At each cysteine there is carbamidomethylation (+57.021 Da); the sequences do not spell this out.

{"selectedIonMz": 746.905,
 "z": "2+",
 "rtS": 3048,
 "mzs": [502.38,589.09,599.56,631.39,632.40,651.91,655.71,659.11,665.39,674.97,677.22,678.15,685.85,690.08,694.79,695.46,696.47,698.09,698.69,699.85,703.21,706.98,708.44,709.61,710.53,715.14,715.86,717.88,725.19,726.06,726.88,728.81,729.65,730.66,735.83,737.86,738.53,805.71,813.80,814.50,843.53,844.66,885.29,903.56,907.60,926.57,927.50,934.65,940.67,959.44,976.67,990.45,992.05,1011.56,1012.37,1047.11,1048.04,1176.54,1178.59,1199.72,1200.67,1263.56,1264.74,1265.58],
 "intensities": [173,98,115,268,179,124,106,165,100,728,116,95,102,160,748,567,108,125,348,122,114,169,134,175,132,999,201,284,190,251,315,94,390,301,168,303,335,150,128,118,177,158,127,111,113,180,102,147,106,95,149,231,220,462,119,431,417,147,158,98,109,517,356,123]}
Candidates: {"TKSWM(+15.99)LVEVVER": "almost certain"}
Calculated mass: 1491.7756 Da
Explained intensity: 16%
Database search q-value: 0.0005
Stretches of unproven order: T1-K2, L6-V7, V9-R12
Peak identities:
- 502.38: y4
- 631.39: y5
- 843.53: y7
- 990.45: y8
- 1176.54: y9
- 589.09: y9++
- 1263.56: y10
- 737.86: precursor-H2O++
- 1264.74: y10 isotope

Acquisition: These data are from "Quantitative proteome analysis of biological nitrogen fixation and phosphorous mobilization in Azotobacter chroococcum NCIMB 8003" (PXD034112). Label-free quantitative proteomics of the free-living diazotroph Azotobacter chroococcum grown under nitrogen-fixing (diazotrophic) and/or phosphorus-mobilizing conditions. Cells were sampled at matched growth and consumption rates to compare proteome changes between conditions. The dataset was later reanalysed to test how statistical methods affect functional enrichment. The sample: organism: Azotobacter chroococcum; strain: NCIMB 8003; material: cells. The digestion used trypsin. Measured on Orbitrap Fusion (CID). Expect fragment mass errors of up to 0.5 m/z.